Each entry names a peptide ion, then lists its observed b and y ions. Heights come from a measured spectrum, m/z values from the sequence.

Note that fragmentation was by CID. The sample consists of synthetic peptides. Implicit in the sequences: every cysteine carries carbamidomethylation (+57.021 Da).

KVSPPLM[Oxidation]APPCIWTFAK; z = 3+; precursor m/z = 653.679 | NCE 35
'228.171': 1 = b2
'315.203': 8 = b3
'365.218': 2 = y3
'385.217': 26 = b7^2+
'412.255': 9 = b4
'420.736': 34 = b8^2+
'466.266': 4 = y4
'469.262': 13 = b9^2+
'509.308': 1 = b5
'511.760': 3 = y8^2+
'517.789': 2 = b10^2+
'560.286': 100 = y9^2+
'595.805': 28 = y10^2+
'597.804': 8 = b11^2+
'622.392': 16 = b6
'669.323': 7 = y11^2+
'747.386': 6 = b13^2+
'765.429': 6 = y6
'769.428': 13 = b7
'774.391': 1 = y13^2+
'797.910': 3 = b14^2+
'822.917': 50 = y14^2+
'840.465': 63 = b8
'866.433': 7 = y15^2+
'871.444': 4 = b15^2+
'906.962': 6 = b16^2+
'925.460': 2 = y7
'1022.513': 22 = y8
'1119.566': 32 = y9
'1190.603': 8 = y10

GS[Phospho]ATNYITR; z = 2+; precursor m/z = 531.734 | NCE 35
'175.119': 19 = y1
'225.027': 5 = b2
'276.167': 100 = y2
'276.661': 10 = y4^2+
'296.064': 2 = b3
'384.206': 5 = y6^2+
'389.251': 94 = y3
'397.112': 16 = b4
'419.725': 9 = y7^2+
'503.224': 22 = y8^2+
'511.155': 33 = b5
'552.314': 56 = y4
'666.357': 51 = y5
'674.218': 21 = b6
'767.405': 26 = y6
'787.302': 17 = b7
'838.442': 16 = y7
'888.350': 10 = b8

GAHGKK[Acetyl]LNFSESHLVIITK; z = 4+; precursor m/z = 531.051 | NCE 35
'226.124': 1 = b5^2+
'248.160': 18 = y2
'266.125': 8 = b3
'304.196': 2 = y8^3+
'311.177': 3 = b6^2+
'323.146': 1 = b4
'343.744': 3 = y6^2+
'361.245': 6 = y3
'367.719': 14 = b7^2+
'412.274': 8 = y7^2+
'424.741': 4 = b8^2+
'425.243': 3 = y11^3+
'433.554': 3 = b12^3+
'451.241': 3 = b5
'455.790': 77 = y8^2+
'463.258': 1 = y12^3+
'474.329': 29 = y4
'479.241': 59 = b13^3+
'498.275': 7 = b9^2+
'500.952': 2 = y13^3+
'516.935': 55 = b14^3+
'520.311': 10 = y9^2+
'541.791': 4 = b10^2+
'549.958': 32 = b15^3+
'557.654': 4 = y14^3+
'563.827': 23 = y10^2+
'573.397': 41 = y5
'587.653': 24 = b16^3+
'600.352': 4 = y15^3+
'606.312': 38 = b11^2+
'619.359': 100 = y16^3+
'621.347': 3 = b6
'625.348': 5 = b17^3+
'637.361': 18 = y11^2+
'649.828': 18 = b12^2+
'659.030': 12 = b18^3+
'665.046': 20 = y17^3+
'686.481': 35 = y6
'688.725': 4 = y18^3+
'694.383': 18 = y12^2+
'718.357': 31 = b13^2+
'734.431': 4 = b7
'750.925': 8 = y13^2+
'774.900': 5 = b14^2+
'823.540': 2 = y7
'824.434': 13 = b15^2+
'835.977': 4 = y14^2+
'848.474': 1 = b8
'880.976': 20 = b16^2+
'910.572': 2 = y8
'937.518': 5 = b17^2+

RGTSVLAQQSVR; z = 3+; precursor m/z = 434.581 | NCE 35
'175.119': 10 = y1
'201.608': 1 = b4^2+
'245.143': 5 = y4^2+
'251.143': 2 = b5^2+
'274.187': 9 = y2
'307.685': 29 = b6^2+
'309.172': 19 = y5^2+
'343.203': 100 = b7^2+
'344.690': 38 = y6^2+
'361.219': 36 = y3
'401.233': 18 = y7^2+
'402.210': 17 = b4
'407.233': 36 = b8^2+
'450.767': 2 = y8^2+
'471.262': 28 = b9^2+
'489.278': 44 = y4
'494.283': 1 = y9^2+
'501.278': 41 = b5
'514.778': 23 = b10^2+
'544.807': 5 = y10^2+
'564.312': 10 = b11^2+
'614.362': 54 = b6
'617.337': 43 = y5
'685.399': 17 = b7
'688.374': 20 = y6
'801.458': 2 = y7
'813.458': 3 = b8